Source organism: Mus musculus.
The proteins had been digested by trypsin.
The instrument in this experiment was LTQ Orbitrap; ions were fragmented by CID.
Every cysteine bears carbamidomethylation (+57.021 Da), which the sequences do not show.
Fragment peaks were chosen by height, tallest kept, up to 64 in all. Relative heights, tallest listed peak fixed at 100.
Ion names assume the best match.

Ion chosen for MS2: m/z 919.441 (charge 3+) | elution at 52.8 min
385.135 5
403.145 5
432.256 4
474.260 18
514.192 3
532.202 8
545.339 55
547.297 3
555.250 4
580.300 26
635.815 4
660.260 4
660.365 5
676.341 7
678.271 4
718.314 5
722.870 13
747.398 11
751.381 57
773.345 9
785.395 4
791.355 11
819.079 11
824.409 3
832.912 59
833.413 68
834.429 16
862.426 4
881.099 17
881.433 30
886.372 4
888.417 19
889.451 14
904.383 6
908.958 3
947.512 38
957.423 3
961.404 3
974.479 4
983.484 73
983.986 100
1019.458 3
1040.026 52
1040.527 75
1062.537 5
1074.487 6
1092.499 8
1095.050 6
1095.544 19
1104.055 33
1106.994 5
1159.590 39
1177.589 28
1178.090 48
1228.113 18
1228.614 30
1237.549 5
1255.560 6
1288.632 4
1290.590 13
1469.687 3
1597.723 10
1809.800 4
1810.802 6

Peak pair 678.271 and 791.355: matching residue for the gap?
gap=113.084; residue=leucine or isoleucine (L/I); residue mass=113.084

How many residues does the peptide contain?
Residues: 24.

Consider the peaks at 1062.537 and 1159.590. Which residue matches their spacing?
The gap is 97.053, which matches proline (P), residue mass 97.053.

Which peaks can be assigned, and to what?
432.256 y3 | 545.339 y4 | 660.365 y5 | 747.398 y6 | 834.429 y7 | 947.512 y8 | 474.260 y8 2+ | 1062.537 y9 | 1159.590 y10 | 580.300 y10 2+ | 1288.632 y11 | 722.870 y12 2+ | 751.381 y13 2+ | 832.912 y14 2+ | 889.451 y15 2+ | 983.484 y17 2+ | 1040.026 y18 2+ | 1104.055 y19 2+ | 1177.589 y20 2+ | 1228.113 y21 2+ | 819.079 y21 3+ | 881.099 y23 3+ | 403.145 b4 | 678.271 b6 | 791.355 b7 | 1092.499 b10 | 1255.560 b11 | 1597.723 b14 | 1809.800 b16 | 635.815 y11-H2O 2+ | 908.958 y16-H2O 2+ | 974.479 y17-H2O 2+ | 1095.050 y19-H2O 2+ | 1095.544 y19-NH3 2+ | 385.135 b4-H2O | 532.202 b5-H2O | 660.260 b6-H2O | 773.345 b7-H2O | 904.383 b8-H2O | 961.404 b9-H2O | 1074.487 b10-H2O | 1237.549 b11-H2O | 833.413 y14 2+ iso1 | 881.433 y23 3+ iso1 | 983.986 y17 2+ iso1 | 1040.527 y18 2+ iso1 | 1178.090 y20 2+ iso1 | 1228.614 y21 2+ iso1 | 1810.802 b16 iso1

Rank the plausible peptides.
DGETFQLMGLYGREPDLSSDIKER - 0.99